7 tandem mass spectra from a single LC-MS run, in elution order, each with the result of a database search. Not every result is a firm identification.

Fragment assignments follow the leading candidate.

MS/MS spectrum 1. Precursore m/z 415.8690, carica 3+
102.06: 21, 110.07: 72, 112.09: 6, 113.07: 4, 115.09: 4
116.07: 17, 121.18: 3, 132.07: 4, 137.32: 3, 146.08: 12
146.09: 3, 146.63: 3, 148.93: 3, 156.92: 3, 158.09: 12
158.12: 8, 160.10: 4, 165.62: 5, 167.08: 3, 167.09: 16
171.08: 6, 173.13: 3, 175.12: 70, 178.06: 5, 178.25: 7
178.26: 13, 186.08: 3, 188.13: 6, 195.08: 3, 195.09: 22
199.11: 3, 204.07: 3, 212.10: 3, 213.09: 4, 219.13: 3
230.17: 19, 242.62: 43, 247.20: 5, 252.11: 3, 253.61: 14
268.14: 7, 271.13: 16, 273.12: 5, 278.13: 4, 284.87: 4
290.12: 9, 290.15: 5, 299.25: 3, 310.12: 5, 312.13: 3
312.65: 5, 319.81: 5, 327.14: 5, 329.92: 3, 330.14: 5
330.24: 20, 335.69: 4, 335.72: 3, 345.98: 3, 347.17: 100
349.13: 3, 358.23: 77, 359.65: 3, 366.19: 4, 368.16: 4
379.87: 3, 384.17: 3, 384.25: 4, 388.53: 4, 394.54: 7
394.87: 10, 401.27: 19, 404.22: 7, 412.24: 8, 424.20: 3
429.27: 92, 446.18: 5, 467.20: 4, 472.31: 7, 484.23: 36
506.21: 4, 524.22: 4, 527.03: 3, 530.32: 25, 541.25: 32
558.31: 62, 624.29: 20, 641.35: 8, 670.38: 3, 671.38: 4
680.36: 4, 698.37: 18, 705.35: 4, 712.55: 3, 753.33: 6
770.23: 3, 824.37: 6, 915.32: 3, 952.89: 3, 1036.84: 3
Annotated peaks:
| m/z | ion |
|---|---|
| 175.12 | y1 +R |
| 290.15 | y2 +D |
| 347.17 | y3 +G |
| 484.23 | y4 +H |
| 242.62 | y4²⁺ |
| 541.25 | y5 +G |
| 271.13 | y5²⁺ |
| 358.23 | b1 +[TMT6plex]-Q |
| 429.27 | b2 +A |
| 558.31 | b3 +E |
| 705.35 | b4 +M[Oxidation] |
| 158.09 | y1-NH3 |
| 273.12 | y2-NH3 |
| 330.14 | y3-NH3 |
| 467.20 | y4-NH3 |
| 524.22 | y5-NH3 |
| 624.29 | y6-CH4SO |
| 753.33 | y7-CH4SO |
| 824.37 | y8-CH4SO |
| 412.24 | b2-NH3 |
| 641.35 | b4-CH4SO |
| 698.37 | b5-CH4SO |
| 330.24 | a1 |
| 401.27 | a2 |
| 530.32 | a3 |
| 394.54 | precursor-CH4SO³⁺ |
| 167.09 | int(GH-CO) |
| 195.09 | int(GH) |
| 252.11 | int(GHG) |
| 310.12 | int(HGD) |
| 102.06 | Imm-E |
| 110.07 | Imm-H |
| 112.09 | Imm-R-NH3 |
| 230.17 | intact tag |
Top candidate: [TMT6plex]-QAEM[Oxidation]GHGDR [very strong, 99%]
Modifications: a TMT 6/10/11-plex tag on the N-terminus and oxidation on M4 | Cleavages seen: 8 of 8 | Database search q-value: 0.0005 | Organism: Desulfitobacterium hafniense | Termini: one end was not made by the enzyme

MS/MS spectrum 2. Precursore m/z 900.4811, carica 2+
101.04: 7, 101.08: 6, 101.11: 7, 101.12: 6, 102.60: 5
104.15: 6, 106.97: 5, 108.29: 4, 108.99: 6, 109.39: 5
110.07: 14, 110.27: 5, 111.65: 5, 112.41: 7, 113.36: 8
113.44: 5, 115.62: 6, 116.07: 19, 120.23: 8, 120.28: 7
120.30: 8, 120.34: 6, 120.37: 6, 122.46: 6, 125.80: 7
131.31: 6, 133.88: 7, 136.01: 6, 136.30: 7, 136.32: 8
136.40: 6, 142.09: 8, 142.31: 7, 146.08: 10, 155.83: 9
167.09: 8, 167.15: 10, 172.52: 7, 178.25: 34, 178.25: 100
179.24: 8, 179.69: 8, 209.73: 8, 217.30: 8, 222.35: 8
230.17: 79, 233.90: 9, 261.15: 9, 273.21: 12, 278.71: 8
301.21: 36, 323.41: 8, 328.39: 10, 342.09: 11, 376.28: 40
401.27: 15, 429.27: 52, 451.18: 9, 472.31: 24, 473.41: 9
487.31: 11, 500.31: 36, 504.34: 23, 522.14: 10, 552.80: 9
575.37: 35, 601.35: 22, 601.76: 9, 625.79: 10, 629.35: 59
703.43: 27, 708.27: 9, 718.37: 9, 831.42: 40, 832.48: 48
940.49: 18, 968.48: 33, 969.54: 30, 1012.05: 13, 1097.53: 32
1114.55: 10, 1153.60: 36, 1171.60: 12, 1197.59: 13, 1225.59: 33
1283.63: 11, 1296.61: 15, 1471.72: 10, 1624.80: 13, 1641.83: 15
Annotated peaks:
| m/z | ion |
|---|---|
| 376.28 | y1 +K[TMT6plex] |
| 504.34 | y2 +Q |
| 575.37 | y3 +A |
| 703.43 | y4 +Q |
| 832.48 | y5 +E |
| 969.54 | y6 +H |
| 1171.60 | y7 +W[Oxidation] |
| 301.21 | b1 +[TMT6plex]-A |
| 429.27 | b2 +Q |
| 500.31 | b3 +A |
| 629.35 | b4 +E |
| 831.42 | b5 +W[Oxidation] |
| 968.48 | b6 +H |
| 1097.53 | b7 +E |
| 1225.59 | b8 +Q |
| 1296.61 | b9 +A |
| 487.31 | y2-NH3 |
| 1153.60 | y7-H2O |
| 1283.63 | y8-NH3 |
| 273.21 | a1 |
| 401.27 | a2 |
| 472.31 | a3 |
| 601.35 | a4 |
| 940.49 | a6 |
| 1197.59 | a8 |
| 110.07 | Imm-H |
| 230.17 | intact tag |
Top candidate: [TMT6plex]-AQAEW[Oxidation]HEQAQK[TMT6plex] [strong, 90%]
Modifications: a TMT 6/10/11-plex tag on the N-terminus, oxidation on W5 and a TMT 6/10/11-plex tag on K11 | Cleavages seen: 10 of 10 | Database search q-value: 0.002 | Organism: Desulfitobacterium hafniense

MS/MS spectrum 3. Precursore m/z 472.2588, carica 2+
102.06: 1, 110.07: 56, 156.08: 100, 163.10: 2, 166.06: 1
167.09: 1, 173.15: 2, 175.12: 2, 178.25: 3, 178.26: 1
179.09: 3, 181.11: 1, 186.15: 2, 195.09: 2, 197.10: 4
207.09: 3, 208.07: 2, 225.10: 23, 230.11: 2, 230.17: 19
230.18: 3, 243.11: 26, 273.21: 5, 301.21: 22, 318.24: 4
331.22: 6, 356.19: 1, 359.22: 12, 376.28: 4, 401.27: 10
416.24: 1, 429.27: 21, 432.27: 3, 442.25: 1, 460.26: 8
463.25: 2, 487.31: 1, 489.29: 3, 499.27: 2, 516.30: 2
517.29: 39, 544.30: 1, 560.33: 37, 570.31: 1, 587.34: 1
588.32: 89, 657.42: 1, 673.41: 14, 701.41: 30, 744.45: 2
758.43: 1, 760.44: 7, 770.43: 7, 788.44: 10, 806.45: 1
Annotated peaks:
| m/z | ion |
|---|---|
| 156.08 | y1 +H |
| 243.11 | y2 +S |
| 356.19 | y3 +L |
| 359.22 | b1 +[TMT6plex]-E |
| 460.26 | b2 +T |
| 517.29 | b3 +G |
| 588.32 | b4 +A |
| 701.41 | b5 +L |
| 788.44 | b6 +S |
| 225.10 | y2-H2O |
| 442.25 | b2-H2O |
| 499.27 | b3-H2O |
| 570.31 | b4-H2O |
| 770.43 | b6-H2O |
| 331.22 | a1 |
| 432.27 | a2 |
| 489.29 | a3 |
| 560.33 | a4 |
| 673.41 | a5 |
| 760.44 | a6 |
| 463.25 | precursor-H2O²⁺ |
| 230.11 | int(TGA) |
| 102.06 | Imm-E |
| 110.07 | Imm-H |
| 230.17 | intact tag |
Top candidate: [TMT6plex]-ETGALSH [very strong, 99%]
Modifications: a TMT 6/10/11-plex tag on the N-terminus | Cleavages seen: 6 of 6 | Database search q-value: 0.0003 | Organism: Desulfitobacterium hafniense | Termini: one end was not made by the enzyme

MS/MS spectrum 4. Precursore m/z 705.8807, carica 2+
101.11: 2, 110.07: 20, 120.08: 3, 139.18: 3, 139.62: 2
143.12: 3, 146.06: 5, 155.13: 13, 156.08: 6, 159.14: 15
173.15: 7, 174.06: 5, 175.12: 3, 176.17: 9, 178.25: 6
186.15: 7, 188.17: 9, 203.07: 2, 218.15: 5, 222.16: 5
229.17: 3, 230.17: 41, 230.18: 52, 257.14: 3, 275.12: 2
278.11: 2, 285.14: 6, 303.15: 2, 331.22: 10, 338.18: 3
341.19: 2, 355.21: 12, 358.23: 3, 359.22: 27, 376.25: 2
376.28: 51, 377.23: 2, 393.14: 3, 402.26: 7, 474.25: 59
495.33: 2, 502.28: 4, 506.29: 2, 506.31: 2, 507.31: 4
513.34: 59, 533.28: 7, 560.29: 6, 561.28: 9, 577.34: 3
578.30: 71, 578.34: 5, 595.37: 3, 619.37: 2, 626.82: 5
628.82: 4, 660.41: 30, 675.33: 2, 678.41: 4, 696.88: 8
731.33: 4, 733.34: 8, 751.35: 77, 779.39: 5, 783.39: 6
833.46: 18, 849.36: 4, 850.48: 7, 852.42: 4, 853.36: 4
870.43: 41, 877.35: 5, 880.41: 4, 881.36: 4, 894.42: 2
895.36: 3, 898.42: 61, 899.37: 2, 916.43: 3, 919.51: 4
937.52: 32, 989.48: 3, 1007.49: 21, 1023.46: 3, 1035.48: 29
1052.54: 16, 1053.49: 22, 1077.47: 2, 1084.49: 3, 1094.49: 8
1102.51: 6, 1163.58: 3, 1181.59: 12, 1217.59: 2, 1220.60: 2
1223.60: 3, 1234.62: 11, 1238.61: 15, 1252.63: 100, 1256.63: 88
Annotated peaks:
| m/z | ion |
|---|---|
| 376.28 | y1 +K[TMT6plex] |
| 513.34 | y2 +H |
| 660.41 | y3 +F |
| 850.48 | y4 +W[Trp->Kynurenin] |
| 937.52 | y5 +S |
| 1052.54 | y6 +D |
| 359.22 | b1 +[TMT6plex]-E |
| 474.25 | b2 +D |
| 561.28 | b3 +S |
| 751.35 | b4 +W[Trp->Kynurenin] |
| 898.42 | b5 +F |
| 1035.48 | b6 +H |
| 495.33 | y2-H2O |
| 833.46 | y4-NH3 |
| 919.51 | y5-H2O |
| 733.34 | b4-H2O |
| 880.41 | b5-H2O |
| 331.22 | a1 |
| 533.28 | a3 |
| 870.43 | a5 |
| 1007.49 | a6 |
| 696.88 | precursor-H2O²⁺ |
| 203.07 | int(DS) |
| 257.14 | int(FH-CO) |
| 278.11 | int(SW[Trp->Kynurenin]) |
| 285.14 | int(FH) |
| 393.14 | int(DSW[Trp->Kynurenin]) |
| 110.07 | Imm-H |
| 120.08 | Imm-F |
| 230.17 | intact tag |
Top candidate: [TMT6plex]-EDSW[Trp->Kynurenin]FHK[TMT6plex] [strong, 90%]
Modifications: a TMT 6/10/11-plex tag on the N-terminus, oxidation to kynurenine on W4 and a TMT 6/10/11-plex tag on K7 | Cleavages seen: 6 of 6 | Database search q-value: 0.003 | Organism: Desulfitobacterium hafniense

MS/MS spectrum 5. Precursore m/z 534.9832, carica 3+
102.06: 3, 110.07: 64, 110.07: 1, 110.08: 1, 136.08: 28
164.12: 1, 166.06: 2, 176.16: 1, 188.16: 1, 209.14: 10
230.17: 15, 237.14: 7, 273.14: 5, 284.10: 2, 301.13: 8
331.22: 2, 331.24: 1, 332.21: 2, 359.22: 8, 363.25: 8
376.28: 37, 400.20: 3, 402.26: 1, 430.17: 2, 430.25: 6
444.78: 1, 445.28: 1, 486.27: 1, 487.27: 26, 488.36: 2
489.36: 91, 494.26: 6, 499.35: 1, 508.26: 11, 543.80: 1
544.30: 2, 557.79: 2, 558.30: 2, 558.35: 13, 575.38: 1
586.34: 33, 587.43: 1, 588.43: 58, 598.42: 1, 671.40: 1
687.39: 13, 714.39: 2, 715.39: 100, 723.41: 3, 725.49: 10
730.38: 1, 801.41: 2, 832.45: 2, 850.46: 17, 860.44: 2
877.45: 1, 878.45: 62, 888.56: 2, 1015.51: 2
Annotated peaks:
| m/z | ion |
|---|---|
| 376.28 | y1 +K[TMT6plex] |
| 489.36 | y2 +L |
| 588.43 | y3 +V |
| 725.49 | y4 +H |
| 363.25 | y4²⁺ |
| 888.56 | y5 +Y |
| 444.78 | y5²⁺ |
| 359.22 | b1 +[TMT6plex]-Q[Deamidated] |
| 430.25 | b2 +A |
| 487.27 | b3 +G |
| 586.34 | b4 +V |
| 715.39 | b5 +E |
| 878.45 | b6 +Y |
| 1015.51 | b7 +H |
| 508.26 | b7²⁺ |
| 557.79 | b8²⁺ +V |
| 860.44 | b6-H2O |
| 331.22 | a1 |
| 402.26 | a2 |
| 558.35 | a4 |
| 687.39 | a5 |
| 850.46 | a6 |
| 209.14 | int(HV-CO) |
| 237.14 | int(HV) |
| 273.14 | int(YH-CO) |
| 301.13 | int(YH) |
| 400.20 | int(YHV) |
| 430.17 | int(EYH) |
| 102.06 | Imm-E |
| 110.07 | Imm-H |
| 136.08 | Imm-Y |
| 230.17 | intact tag |
| 445.28 | y5²⁺ 13C |
| 558.30 | b8²⁺ 13C |
Top candidate: [TMT6plex]-Q[Deamidated]AGVEYHVLK[TMT6plex] [very strong, 99%]
Modifications: a TMT 6/10/11-plex tag on the N-terminus, deamidation on Q1 and a TMT 6/10/11-plex tag on K10 | Cleavages seen: 9 of 9 | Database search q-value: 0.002 | Organism: Desulfitobacterium hafniense

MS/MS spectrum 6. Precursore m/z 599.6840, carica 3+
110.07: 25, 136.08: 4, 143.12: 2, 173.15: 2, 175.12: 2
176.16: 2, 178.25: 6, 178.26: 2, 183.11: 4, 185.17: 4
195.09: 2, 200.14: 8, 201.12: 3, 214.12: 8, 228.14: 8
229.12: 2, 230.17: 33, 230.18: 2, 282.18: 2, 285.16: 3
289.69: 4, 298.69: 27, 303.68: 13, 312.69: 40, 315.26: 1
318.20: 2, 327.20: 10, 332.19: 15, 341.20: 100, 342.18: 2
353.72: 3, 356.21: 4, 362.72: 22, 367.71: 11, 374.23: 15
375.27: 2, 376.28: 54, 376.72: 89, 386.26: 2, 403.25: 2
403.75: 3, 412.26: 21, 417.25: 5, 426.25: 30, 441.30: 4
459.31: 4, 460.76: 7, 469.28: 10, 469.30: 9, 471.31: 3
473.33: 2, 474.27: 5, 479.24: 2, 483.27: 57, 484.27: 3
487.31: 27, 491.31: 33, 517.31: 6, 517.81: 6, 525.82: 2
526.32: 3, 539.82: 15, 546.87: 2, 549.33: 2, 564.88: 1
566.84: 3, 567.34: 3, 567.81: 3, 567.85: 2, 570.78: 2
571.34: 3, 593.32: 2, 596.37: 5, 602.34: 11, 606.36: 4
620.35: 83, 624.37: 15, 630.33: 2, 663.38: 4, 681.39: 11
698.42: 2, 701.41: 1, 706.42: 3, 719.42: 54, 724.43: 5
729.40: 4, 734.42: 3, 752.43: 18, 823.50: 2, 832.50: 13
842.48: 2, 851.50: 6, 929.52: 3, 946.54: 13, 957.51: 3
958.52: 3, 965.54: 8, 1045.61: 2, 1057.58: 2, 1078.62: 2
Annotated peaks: no assignments
Top candidate: no reliable match

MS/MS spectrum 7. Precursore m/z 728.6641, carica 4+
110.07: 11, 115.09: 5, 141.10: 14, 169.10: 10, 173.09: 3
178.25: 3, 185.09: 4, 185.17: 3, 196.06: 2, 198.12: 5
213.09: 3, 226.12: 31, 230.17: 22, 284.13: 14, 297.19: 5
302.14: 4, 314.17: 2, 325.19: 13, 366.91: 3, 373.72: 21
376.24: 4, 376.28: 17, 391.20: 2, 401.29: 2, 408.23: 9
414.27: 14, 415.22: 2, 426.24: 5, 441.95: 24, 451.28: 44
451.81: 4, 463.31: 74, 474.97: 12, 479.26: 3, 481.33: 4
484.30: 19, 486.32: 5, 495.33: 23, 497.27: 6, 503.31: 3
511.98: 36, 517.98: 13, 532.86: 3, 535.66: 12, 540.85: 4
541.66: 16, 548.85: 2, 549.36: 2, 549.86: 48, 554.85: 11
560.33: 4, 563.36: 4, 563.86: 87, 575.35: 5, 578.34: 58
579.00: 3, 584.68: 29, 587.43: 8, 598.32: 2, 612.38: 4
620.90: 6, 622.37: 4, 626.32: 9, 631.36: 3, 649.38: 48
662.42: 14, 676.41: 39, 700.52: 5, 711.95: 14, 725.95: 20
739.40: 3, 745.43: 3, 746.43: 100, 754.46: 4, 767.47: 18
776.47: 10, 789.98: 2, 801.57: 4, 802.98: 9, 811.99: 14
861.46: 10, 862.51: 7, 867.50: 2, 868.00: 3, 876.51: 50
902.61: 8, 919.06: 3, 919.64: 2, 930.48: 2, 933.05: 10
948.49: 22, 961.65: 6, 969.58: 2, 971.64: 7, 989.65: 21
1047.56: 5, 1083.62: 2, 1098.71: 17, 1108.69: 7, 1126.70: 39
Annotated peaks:
| m/z | ion |
|---|---|
| 376.28 | y1 +K[TMT6plex] |
| 463.31 | y2 +S |
| 578.34 | y3 +D |
| 649.38 | y4 +A |
| 325.19 | y4²⁺ |
| 746.43 | y5 +P |
| 373.72 | y5²⁺ |
| 861.46 | y6 +D |
| 948.49 | y7 +S |
| 1047.56 | y8 +V |
| 587.43 | b1 +[TMT6plex]-K[TMT6plex] |
| 700.52 | b2 +L |
| 801.57 | b3 +T |
| 401.29 | b3²⁺ |
| 902.61 | b4 +T |
| 451.81 | b4²⁺ |
| 989.65 | b5 +S |
| 495.33 | b5²⁺ |
| 1126.70 | b6 +H |
| 563.86 | b6²⁺ |
| 376.24 | b6³⁺ |
| 612.38 | b7²⁺ +P |
| 676.41 | b8²⁺ +Q |
| 451.28 | b8³⁺ |
| 725.95 | b9²⁺ +V |
| 484.30 | b9³⁺ |
| 776.47 | b10²⁺ +T |
| 517.98 | b10³⁺ |
| 811.99 | b11²⁺ +A |
| 541.66 | b11³⁺ |
| 876.51 | b12²⁺ +E |
| 584.68 | b12³⁺ |
| 933.05 | b13²⁺ +L |
| 622.37 | b13³⁺ |
| 1083.62 | b16²⁺ +VSD |
| 560.33 | y3-H2O |
| 631.36 | y4-H2O |
| 930.48 | y7-H2O |
| 971.64 | b5-H2O |
| 486.32 | b5-H2O²⁺ |
| 1108.69 | b6-H2O |
| 554.85 | b6-H2O²⁺ |
| 767.47 | b10-H2O²⁺ |
| 802.98 | b11-H2O²⁺ |
| 867.50 | b12-H2O²⁺ |
| 868.00 | b12-NH3²⁺ |
| 961.65 | a5 |
| 1098.71 | a6 |
| 141.10 | int(PA-CO) |
| 169.10 | int(PA) |
| 173.09 | int(TA) |
| 185.09 | int(DP-CO) |
| 198.12 | int(PQ-CO) |
| 213.09 | int(DP) |
| 226.12 | int(PQ) |
| 284.13 | int(DPA) |
| 302.14 | int(TAE) |
| 314.17 | int(AEL) |
| 415.22 | int(TAEL) |
| 426.24 | int(PQVT) |
| 497.27 | int(PQVTA) |
| 626.32 | int(PQVTAE) |
| 110.07 | Imm-H |
| 230.17 | intact tag |
Top candidate: [TMT6plex]-K[TMT6plex]LTTSHPQVTAELVSDPADSK[TMT6plex] [strong, 90%]
Modifications: a TMT 6/10/11-plex tag on the N-terminus, a TMT 6/10/11-plex tag on K1 and a TMT 6/10/11-plex tag on K21 | Cleavages seen: 20 of 20 | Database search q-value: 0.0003 | Organism: Desulfitobacterium hafniense | Termini: one end was not made by the enzyme

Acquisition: In terms of species, the sample is from Desulfitobacterium hafniense DCB-2. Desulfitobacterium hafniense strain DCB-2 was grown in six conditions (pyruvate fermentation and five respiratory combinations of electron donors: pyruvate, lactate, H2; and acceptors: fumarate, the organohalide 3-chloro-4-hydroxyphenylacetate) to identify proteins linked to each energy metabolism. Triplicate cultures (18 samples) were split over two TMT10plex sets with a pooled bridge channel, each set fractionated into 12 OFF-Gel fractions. Cell pellets sonicated, SDS-solubilised, FASP digestion with Lys-C/trypsin, TMT10plex labelling, pooled, OFF-Gel fractionation into 12 fractions; nano RP C18 LC on Orbitrap Fusion Lumos, top-speed DDA with HCD. The proteins had been digested by trypsin. Spectra were acquired by HCD fragmentation; the instrument was Orbitrap Fusion Lumos.